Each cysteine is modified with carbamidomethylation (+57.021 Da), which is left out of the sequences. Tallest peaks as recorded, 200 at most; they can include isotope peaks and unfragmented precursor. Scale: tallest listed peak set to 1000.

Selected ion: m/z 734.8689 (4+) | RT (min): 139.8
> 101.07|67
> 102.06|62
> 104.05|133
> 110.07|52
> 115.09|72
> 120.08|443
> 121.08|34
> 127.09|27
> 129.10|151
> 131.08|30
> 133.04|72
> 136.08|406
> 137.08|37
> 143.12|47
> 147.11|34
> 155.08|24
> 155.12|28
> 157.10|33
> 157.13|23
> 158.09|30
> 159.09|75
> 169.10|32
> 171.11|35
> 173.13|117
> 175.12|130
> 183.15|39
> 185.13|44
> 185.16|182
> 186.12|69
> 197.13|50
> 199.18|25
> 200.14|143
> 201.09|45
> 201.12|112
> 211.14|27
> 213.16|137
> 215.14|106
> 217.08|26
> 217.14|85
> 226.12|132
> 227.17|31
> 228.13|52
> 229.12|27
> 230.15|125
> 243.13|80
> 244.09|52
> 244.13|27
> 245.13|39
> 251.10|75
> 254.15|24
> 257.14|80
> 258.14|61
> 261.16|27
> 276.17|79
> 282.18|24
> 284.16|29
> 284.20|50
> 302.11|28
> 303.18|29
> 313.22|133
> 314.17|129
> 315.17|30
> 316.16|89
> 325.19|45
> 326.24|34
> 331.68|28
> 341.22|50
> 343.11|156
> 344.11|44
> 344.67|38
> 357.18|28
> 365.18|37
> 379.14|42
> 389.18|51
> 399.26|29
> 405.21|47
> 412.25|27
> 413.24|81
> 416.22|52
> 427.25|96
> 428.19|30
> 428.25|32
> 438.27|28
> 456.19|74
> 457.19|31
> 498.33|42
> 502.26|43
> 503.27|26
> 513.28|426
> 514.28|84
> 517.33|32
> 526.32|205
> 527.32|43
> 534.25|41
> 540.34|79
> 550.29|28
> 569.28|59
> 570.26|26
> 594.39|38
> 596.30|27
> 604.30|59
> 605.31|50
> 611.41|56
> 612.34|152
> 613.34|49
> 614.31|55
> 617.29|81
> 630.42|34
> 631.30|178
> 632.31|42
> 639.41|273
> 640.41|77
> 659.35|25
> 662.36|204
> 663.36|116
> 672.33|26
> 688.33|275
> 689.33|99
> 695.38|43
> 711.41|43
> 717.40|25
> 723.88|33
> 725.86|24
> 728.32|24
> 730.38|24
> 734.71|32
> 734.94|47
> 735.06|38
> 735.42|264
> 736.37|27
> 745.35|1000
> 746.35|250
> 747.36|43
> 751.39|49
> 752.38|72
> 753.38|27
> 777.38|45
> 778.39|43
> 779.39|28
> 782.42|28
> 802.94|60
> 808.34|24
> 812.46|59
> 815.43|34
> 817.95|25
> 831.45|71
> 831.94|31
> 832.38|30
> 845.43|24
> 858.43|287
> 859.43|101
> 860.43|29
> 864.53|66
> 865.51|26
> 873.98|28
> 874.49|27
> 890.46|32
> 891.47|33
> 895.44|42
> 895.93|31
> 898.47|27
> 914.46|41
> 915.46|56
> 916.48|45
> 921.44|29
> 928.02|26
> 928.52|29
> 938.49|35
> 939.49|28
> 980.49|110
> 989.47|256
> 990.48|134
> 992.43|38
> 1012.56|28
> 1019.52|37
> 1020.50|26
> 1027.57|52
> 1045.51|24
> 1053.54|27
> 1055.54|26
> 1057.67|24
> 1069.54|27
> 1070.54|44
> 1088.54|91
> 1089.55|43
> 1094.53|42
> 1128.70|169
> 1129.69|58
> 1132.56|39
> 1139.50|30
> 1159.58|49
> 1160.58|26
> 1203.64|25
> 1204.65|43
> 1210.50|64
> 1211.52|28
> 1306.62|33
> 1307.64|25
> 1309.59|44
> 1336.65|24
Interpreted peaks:
| m/z | ion |
|---|---|
| 175.12 | y1 +R |
| 276.17 | y2 +T |
| 405.21 | y3 +E |
| 534.25 | y4 +E |
| 631.30 | y5 +P |
| 316.16 | y5++ |
| 688.33 | y6 +G |
| 344.67 | y6++ |
| 745.35 | y7 +G |
| 858.43 | y8 +L |
| 989.47 | y9 +M |
| 1088.54 | y10 +V |
| 1159.58 | y11 +A |
| 213.16 | b2 +VL |
| 284.20 | b3 +A |
| 413.24 | b4 +E |
| 526.32 | b5 +L |
| 639.41 | b6 +L |
| 864.53 | b8 +PQ |
| 1027.57 | b9 +Y |
| 158.09 | y1-NH3 |
| 728.32 | y7-NH3 |
| 1070.54 | y10-H2O |
| 832.38 | y15-H2O++ |
| 185.16 | a2 |
| 498.33 | a5 |
| 611.41 | a6 |
| 127.09 | int. GP-CO |
| 143.12 | int. AV-CO |
| 155.08 | int. GP |
| 157.13 | int. LA-CO |
| 171.11 | int. AV |
| 183.15 | int. LP-CO |
| 185.13 | int. LA |
| 199.18 | int. LL-CO |
| 201.09 | int. AE |
| 201.12 | int. LD-CO |
| 211.14 | int. LP |
| 215.14 | int. EL-CO |
| 217.14 | int. ML-CO |
| 226.12 | int. PQ |
| 227.17 | int. LL |
| 228.13 | int. LGG |
| 229.12 | int. LD |
| 243.13 | int. EL |
| 244.09 | int. DQ |
| 245.13 | int. ML |
| 314.17 | int. LAE |
| 325.19 | int. LGGP |
| 357.18 | int. LDQ |
| 379.14 | int. CFA |
| 389.18 | int. PQY |
| 427.25 | int. LAEL |
| 457.19 | int. PEET |
| 502.26 | int. LPQY |
| 617.29 | int. PQYLD |
| 101.07 | Q immonium |
| 102.06 | E immonium |
| 104.05 | M immonium |
| 120.08 | F immonium |
| 133.04 | C(cam) immonium |
| 136.08 | Y immonium |
| 121.08 | F immonium isotope |
| 137.08 | Y immonium isotope |
| 428.25 | int. LAEL isotope |
| 503.27 | int. LPQY isotope |
| 527.32 | b5 isotope |
| 632.31 | y5 isotope |
| 640.41 | b6 isotope |
| 689.33 | y6 isotope |
| 746.35 | y7 isotope |
| 859.43 | y8 isotope |
| 860.43 | y8 2nd isotope |
| 990.48 | y9 isotope |
| 1089.55 | y10 isotope |
| 1160.58 | y11 isotope |
Plausible peptides:
1. VLAELLPQYLDQSCFAVMLGGPEETR (0.99)
PTMs: only the fixed ones
Chemical formula: C130H206N32O41S2
Monoisotopic mass: 2935.4460 Da
Error: +0.2 ppm
Matched intensity: 54%
Cleavages seen: 18 of 25
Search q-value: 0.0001
Species: Mus musculus
Precursor neutral mass: 2935.446 Da

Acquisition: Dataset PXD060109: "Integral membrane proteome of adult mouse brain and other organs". Organism of origin: Mus musculus. Experimental condition: genotype: wild type; material: bladder; extract: integral membrane fraction (carbonate-extracted); time: adult. Proteolytic enzyme: trypsin.